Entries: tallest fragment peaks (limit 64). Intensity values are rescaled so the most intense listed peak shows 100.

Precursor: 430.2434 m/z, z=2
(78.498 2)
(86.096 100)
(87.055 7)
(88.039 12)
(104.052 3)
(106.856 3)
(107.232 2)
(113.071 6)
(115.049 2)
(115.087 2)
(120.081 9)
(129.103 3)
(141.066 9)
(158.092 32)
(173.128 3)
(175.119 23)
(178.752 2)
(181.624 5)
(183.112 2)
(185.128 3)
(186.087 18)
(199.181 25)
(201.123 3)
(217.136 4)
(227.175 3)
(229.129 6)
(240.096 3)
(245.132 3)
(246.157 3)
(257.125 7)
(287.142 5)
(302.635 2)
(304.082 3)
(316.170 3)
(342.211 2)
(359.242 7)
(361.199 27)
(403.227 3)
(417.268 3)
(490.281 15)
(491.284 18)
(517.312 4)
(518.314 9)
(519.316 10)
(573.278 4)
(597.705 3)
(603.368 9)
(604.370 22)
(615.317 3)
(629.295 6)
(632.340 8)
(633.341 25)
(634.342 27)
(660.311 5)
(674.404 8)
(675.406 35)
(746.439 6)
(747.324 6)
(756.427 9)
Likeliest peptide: NAAIMLAR
Est. probability: 0.99
Modifications: none | Formula: C36H66N12O10S | Calculated monoisotopic mass: 858.4746 Da | Error: -2.7 ppm | Bonds covered: 6 of 7 | Order not shown by the fragments: N1-A2
Peaks accounted for:
  175.119 y1
  246.157 y2
  359.242 y3
  490.281 y4
  603.368 y5
  674.404 y6
  186.087 b2
  257.125 b3
  342.211 y3-17
  240.096 b3-17
  87.055 a1
  158.092 a2
  229.129 a3
  185.128 internal-AI
  217.136 internal-IM-28
  245.132 internal-IM
  316.170 internal-AIM
  86.096 L/I immonium
  104.052 M immonium

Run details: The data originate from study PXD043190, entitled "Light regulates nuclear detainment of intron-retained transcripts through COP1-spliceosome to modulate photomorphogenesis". Sampled organism(s): Arabidopsis thaliana. Sample details: genotype: DCS3 overexpression (HA tag); treatment: immunoprecipitation bait DCS3 (HA tag). Enzymatic digestion was performed using trypsin. Instrument = Orbitrap Fusion; fragmentation = HCD.